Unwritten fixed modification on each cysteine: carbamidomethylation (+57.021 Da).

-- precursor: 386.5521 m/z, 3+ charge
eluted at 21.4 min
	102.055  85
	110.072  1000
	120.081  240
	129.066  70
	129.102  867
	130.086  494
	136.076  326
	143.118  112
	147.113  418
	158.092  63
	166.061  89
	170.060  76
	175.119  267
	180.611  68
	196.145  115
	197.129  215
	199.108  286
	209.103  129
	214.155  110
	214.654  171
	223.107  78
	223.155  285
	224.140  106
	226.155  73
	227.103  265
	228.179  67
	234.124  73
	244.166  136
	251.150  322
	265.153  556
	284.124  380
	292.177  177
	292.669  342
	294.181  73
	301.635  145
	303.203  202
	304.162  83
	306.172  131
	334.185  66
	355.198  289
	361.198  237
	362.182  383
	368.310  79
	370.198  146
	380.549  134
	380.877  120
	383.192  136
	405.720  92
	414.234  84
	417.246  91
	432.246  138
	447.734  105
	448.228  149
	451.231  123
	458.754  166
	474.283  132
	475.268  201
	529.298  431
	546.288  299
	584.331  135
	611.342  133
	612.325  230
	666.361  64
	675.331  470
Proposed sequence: QLHLHPEGVK
P(correct): 99%
Theoretical neutral mass: 1156.6353 Da
Bonds covered: 6 of 9
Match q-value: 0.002
Specificity: one end was not made by the enzyme
Peak assignments: 102.055: imm E, 110.072: imm H, 129.102: y1-H2O, 130.086: y1-NH3, 147.113: y1, 199.108: internal PE-CO, 214.155: a2, 223.155: internal LH-CO, 224.140: b2-H2O, 227.103: internal PE, 251.150: internal LH, 265.153: y5(2+), 284.124: internal PEG, 303.203: y3, 306.172: b5-H2O(2+), 361.198: b3-H2O, 362.182: b3-NH3, 380.549: p-H2O(3+), 380.877: p-NH3(3+), 383.192: internal PEGV, 414.234: y4-H2O, 432.246: y4, 447.734: b8-H2O(2+), 448.228: b8-NH3(2+), 458.754: y8(2+), 474.283: b4-H2O, 475.268: b4-NH3, 529.298: y5, 611.342: b5-H2O, 612.325: b5-NH3, 666.361: y6

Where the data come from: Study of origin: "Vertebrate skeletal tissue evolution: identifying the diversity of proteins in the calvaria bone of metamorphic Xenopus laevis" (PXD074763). Sample from Xenopus laevis. The study characterises the protein composition of calvaria (frontoparietal) bone from metamorphic Xenopus laevis tadpoles, to compare variation between sister proteins produced by gene duplication. Bone matrix proteins were extracted sequentially with guanidine (E1) and then EDTA (E2) and analysed by shotgun proteomics. Experimental condition: material: calvaria bone (frontoparietal); time: stage NF60 (metamorphic tadpole). The enzyme used for digestion was trypsin. Recorded with HCD fragmentation (instrument: Q Exactive HF-X).